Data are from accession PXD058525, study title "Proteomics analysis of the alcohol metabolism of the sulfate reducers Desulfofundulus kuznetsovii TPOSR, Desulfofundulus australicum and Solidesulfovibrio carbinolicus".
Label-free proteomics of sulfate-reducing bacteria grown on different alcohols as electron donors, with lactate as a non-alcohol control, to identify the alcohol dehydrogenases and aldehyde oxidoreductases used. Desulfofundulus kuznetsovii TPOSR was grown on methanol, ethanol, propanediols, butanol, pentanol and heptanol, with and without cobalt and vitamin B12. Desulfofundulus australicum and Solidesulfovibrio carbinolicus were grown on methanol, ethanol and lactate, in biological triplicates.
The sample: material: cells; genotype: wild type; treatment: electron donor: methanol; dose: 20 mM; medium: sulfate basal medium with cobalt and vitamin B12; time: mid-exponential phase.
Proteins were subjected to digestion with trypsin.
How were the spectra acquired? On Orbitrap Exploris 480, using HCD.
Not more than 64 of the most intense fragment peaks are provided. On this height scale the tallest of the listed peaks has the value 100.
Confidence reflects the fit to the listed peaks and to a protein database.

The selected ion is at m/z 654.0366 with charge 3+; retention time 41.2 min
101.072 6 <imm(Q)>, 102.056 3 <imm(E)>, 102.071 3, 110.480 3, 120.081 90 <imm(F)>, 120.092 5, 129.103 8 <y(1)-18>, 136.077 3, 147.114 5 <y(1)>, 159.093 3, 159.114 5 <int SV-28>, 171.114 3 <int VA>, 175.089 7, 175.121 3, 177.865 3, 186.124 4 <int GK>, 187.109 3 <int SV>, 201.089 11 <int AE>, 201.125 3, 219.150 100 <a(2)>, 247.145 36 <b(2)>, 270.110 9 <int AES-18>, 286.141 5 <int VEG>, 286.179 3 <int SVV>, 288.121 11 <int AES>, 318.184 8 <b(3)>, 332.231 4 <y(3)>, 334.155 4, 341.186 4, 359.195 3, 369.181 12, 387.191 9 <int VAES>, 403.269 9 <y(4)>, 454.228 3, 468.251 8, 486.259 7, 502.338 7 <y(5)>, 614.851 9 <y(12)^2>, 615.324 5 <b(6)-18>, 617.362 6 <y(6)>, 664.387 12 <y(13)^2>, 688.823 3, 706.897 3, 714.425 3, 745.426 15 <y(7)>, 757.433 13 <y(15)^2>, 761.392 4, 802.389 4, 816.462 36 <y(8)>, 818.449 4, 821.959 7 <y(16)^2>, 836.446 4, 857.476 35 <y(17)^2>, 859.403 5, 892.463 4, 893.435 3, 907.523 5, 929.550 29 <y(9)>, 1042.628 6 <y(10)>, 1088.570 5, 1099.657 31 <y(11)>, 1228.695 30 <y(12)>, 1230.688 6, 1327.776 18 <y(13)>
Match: FVAESVVEGLLAQDVAGKK
Reliability: 99%
Also possible: -
Chemical formula: C88H146N22O28; Calculated monoisotopic mass: 1959.0677 Da; Mass error: +10.3 ppm; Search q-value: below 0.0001; Order taken from the database: F1-V2, S5-V6, G17-K18